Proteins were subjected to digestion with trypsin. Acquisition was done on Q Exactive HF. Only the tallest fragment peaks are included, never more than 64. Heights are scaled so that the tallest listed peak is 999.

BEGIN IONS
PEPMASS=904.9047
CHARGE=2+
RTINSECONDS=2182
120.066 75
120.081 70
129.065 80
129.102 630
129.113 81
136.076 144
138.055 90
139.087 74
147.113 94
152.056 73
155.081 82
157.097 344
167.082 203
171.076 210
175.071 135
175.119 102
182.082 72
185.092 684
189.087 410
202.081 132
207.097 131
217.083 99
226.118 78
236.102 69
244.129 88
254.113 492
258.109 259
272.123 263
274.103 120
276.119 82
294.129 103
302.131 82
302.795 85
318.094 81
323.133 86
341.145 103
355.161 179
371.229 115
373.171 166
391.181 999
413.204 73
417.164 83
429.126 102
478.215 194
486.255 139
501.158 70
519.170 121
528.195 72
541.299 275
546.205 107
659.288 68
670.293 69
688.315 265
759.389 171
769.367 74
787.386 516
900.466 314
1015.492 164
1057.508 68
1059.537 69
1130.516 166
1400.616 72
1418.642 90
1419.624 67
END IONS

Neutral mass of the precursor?
It is 1807.795 Da, since (m/z − 1.00728) × 2 gives that value.

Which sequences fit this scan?
KLEDSDVIDDSNSPSST
Estimated confidence: 99%

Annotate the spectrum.
120.066: y1
207.097: y2
294.129: y3
391.181: y4
478.215: y5
371.229: b3
486.255: b4
688.315: b6
787.386: b7
900.466: b8
1015.492: b9
1130.516: b10
189.087: y2-H2O
276.119: y3-H2O
373.171: y4-H2O
769.367: b7-H2O
1400.616: b13-H2O
759.389: a7
254.113: internal-SPS-H2O
272.123: internal-SPS
318.094: internal-DSD
417.164: internal-DSDV

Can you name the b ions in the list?
b3, b4, b6, b7, b8, b9 and b10.

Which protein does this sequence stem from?
Uncharacterized protein (CNMCM8927_007681, A0AAN5YNG4, Aspergillus lentulus), residues 84 to 100; number of other genes with the same peptide: 1.

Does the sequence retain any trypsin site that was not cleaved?
1, on the C-terminal side of K1.

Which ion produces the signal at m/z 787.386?
The signal at m/z 787.386 is annotated b7: the first 7 residues (KLEDSDV), charge 1+.